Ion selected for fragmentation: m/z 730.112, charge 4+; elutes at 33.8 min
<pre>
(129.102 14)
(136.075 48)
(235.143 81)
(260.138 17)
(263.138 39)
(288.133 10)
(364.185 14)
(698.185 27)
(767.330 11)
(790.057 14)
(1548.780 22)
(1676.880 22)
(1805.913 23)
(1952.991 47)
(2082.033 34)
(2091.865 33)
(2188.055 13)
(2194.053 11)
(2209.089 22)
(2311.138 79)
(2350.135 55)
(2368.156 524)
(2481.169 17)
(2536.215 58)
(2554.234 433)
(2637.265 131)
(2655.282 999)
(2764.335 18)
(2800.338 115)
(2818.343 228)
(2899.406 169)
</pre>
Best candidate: VYTWGTQEFEKSKRKNPAAYENDR (confidence 90%)
Calculated mass: 2916.4155 Da; Share of listed intensity explained: 90%; Cleavages seen: 11 of 23; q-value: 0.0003; Order not fixed by the main ion series: T6-Q7, S12-A18, A19-R24
Identified fragments: {"136.075": "imm Y", "235.143": "a2", "260.138": "internal TW-CO", "263.138": "b2", "288.133": "internal TW", "364.185": "b3", "767.330": "y6", "790.057": "y20^3", "1548.780": "y13", "1676.880": "y14", "1805.913": "y15", "1952.991": "y16", "2082.033": "y17", "2311.138": "y19", "2350.135": "y20-H2O", "2368.156": "y20", "2536.215": "y21-H2O", "2554.234": "y21", "2637.265": "y22-H2O", "2655.282": "y22", "2800.338": "y23-H2O", "2818.343": "y23"}

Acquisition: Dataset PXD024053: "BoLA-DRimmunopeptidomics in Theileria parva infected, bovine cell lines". Sampled organism(s): Bos taurus. The analysis was done without digesting the sample with a protease.